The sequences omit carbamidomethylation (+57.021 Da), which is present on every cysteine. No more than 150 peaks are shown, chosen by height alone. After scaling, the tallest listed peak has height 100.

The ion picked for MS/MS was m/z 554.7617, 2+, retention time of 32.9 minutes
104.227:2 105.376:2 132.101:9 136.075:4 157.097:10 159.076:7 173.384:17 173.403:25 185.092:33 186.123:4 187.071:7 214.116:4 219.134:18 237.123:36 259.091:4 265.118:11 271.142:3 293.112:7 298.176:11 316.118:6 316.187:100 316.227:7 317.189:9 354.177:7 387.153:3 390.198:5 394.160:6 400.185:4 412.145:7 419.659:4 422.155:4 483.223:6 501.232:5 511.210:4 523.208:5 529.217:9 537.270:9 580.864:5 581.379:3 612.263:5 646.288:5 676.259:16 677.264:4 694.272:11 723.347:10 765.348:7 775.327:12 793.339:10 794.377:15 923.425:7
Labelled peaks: 132.101: y1 +L; 219.134: y2 +S; 316.187: y3 +P; 265.118: b2 +TY; 394.160: b3 +E; 523.208: b4 +E; 694.272: b7 +GGG; 793.339: b8 +V; 298.176: y3-H2O; 676.259: b7-H2O; 775.327: b8-H2O; 237.123: a2; 157.097: GV internal; 159.076: EG-CO internal; 185.092: PS internal; 187.071: EG internal; 214.116: GGV internal; 259.091: EE internal; 271.142: GGGV internal; 293.112: YE internal; 422.155: YEE internal; 136.075: Y immonium; 317.189: y3 13C; 677.264: b7-H2O 13C
Candidate sequences:
1. TYEEGGGVPSL [99%]
Elemental formula: C48H73N11O19; Monoisotopic mass: 1107.5084 Da; Mass error: +0.4 ppm; Matched intensity: 65%; Bond coverage: 7 of 10; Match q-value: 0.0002; Taxon: Ferrimicrobium acidiphilum; Specificity: one end was not made by the enzyme; Order taken from the database: T1-Y2

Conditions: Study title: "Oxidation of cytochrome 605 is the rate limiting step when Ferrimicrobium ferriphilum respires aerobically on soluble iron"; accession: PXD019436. The sample comes from Ferrimicrobium acidiphilum DSM 19497. Recorded for this sample: run type: fraction series; strain: DSM 19497; material: cells; fraction: basic reverse phase fraction 04. Protein digestion was performed with trypsin. Instrument: Orbitrap Fusion (fragmentation by HCD).